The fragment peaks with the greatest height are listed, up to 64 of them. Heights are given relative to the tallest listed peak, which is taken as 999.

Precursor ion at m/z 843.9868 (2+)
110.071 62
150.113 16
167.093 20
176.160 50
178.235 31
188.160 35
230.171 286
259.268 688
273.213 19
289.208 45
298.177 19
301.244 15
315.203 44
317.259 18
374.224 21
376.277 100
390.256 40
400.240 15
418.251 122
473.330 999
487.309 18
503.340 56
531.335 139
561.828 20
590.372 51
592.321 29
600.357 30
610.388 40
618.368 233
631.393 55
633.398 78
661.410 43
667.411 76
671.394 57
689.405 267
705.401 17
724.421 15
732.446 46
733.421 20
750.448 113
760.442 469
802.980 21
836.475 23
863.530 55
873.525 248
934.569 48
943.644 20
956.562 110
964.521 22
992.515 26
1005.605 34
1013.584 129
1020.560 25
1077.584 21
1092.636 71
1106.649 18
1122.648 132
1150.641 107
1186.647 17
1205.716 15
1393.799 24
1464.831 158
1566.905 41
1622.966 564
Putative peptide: (+229.16)-STLSAAIM(+15.99)GHPK(+229.16) - high
PTMs: a TMT 6/10/11-plex tag on the N-terminus, oxidation on M8 and a TMT 6/10/11-plex tag on K12
Calculated mass: 1685.9540 Da
Mass error: +3.0 ppm
Matched intensity: 64%
Cleavages seen: 10 of 11
Species: Bacillus subtilis
Observed mass: 1685.959 Da
Residues the ladder does not order: S1-T2
Matched peaks: 110.071 Imm-H | 230.171 whole tag | 289.208 a1+ | 376.277 y1+ | 390.256 a2+ | 400.240 b2-H2O+ | 418.251 b2+ | 473.330 y2+ | 503.340 a3+ | 531.335 b3+ | 590.372 a4+ | 600.357 b4-H2O+ | 610.388 y3+ | 618.368 b4+ | 661.410 a5+ | 667.411 y4+ | 671.394 b5-H2O+ | 689.405 b5+ | 732.446 a6+ | 750.448 y5-CH4SO+ | 760.442 b6+ | 863.530 y6-CH4SO+ | 873.525 b7+ | 934.569 y7-CH4SO+ | 956.562 b8-CH4SO+ | 1005.605 y8-CH4SO+ | 1013.584 b9-CH4SO+ | 1020.560 b8+ | 1077.584 b9+ | 1092.636 y9-CH4SO+ | 1150.641 b10-CH4SO+ | 1205.716 y10-CH4SO+

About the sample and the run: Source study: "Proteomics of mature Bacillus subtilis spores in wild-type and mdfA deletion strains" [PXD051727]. Taxon: Bacillus subtilis PY79. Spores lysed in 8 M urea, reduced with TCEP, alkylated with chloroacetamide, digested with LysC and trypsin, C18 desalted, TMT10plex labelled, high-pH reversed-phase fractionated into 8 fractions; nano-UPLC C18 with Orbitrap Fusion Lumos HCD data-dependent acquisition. Enzymatic digestion was performed using trypsin.